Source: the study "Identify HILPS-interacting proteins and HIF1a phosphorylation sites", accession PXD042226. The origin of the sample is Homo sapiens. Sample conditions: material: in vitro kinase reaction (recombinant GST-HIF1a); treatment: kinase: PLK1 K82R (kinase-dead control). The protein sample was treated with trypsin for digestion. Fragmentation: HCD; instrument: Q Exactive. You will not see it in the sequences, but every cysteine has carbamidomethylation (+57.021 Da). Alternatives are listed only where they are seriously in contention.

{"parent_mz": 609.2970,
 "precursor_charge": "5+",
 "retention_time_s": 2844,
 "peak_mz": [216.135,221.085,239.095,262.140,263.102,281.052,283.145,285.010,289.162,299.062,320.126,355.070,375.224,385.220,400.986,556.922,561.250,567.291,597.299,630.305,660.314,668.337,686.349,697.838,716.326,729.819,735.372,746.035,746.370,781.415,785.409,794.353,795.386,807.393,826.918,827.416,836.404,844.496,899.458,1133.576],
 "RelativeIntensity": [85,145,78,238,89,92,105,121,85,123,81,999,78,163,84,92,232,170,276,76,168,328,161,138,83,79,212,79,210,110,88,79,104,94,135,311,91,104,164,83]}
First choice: SKESEVFYELAHQLPLPHNVSSHLDK with a calcium ion in place of two protons (+37.947 Da) (unlocalised)
Conf.: about even
Measured neutral mass: 3041.449 Da
Assigned peaks: 216.135 is b2; 262.140 is y2; 375.224 is y3; 561.250 is b5; 567.291 is y10++; 660.314 is b6; 668.337 is y6-H2O; 686.349 is y6; 729.819 is b12++; 746.035 is y19+++; 785.409 is y7; 807.393 is b7; 899.458 is y8; 1133.576 is y10